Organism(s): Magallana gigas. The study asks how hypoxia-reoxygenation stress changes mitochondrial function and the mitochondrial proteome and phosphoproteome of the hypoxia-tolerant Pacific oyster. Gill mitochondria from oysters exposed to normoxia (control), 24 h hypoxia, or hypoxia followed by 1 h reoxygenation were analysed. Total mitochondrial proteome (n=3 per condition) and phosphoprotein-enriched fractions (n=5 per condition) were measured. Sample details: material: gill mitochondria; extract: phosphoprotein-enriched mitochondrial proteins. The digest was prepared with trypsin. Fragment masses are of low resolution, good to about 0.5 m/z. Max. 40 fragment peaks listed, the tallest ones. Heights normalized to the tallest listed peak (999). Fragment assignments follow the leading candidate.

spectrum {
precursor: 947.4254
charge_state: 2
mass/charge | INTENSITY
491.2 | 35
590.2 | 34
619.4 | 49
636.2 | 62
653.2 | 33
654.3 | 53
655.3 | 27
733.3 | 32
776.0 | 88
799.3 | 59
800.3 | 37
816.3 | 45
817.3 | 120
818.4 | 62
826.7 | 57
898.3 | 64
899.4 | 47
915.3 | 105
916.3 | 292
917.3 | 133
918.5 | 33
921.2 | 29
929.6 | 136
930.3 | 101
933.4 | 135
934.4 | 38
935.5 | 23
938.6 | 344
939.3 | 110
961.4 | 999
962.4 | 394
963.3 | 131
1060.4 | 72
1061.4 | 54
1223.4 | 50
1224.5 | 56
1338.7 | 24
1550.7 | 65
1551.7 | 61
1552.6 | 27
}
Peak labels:
y9: 961.4
y9 isotope: 962.4
p-H2O^2: 938.6
b8-NH3: 916.3
b8: 933.4
b8-NH3 isotope: 917.3
b7-NH3: 817.3
p-NH3^2: 939.3
b8-H2O: 915.3
y14^2: 776.0
y10: 1060.4
y14: 1550.7
b7-NH3 isotope: 818.4
y14 isotope: 1551.7
y10 isotope: 1061.4
b6-NH3: 654.3
y11: 1223.4
y6: 619.4
b7-H2O: 816.3
b8 isotope: 934.4
b6-H2O: 653.2
y7: 733.3
b6-NH3 isotope: 655.3
y12: 1338.7
Candidate sequences:
1. QNTPDDYVPMNTTAGNR (99%)
Modifications: none
Molecular formula: C77H120N24O30S
Error: +2.1 ppm
Matched intensity: 78%
Bond coverage: 7 of 16
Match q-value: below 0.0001
Order taken from the database: Q1-T3, P4-D5, P9-M10, T12-R17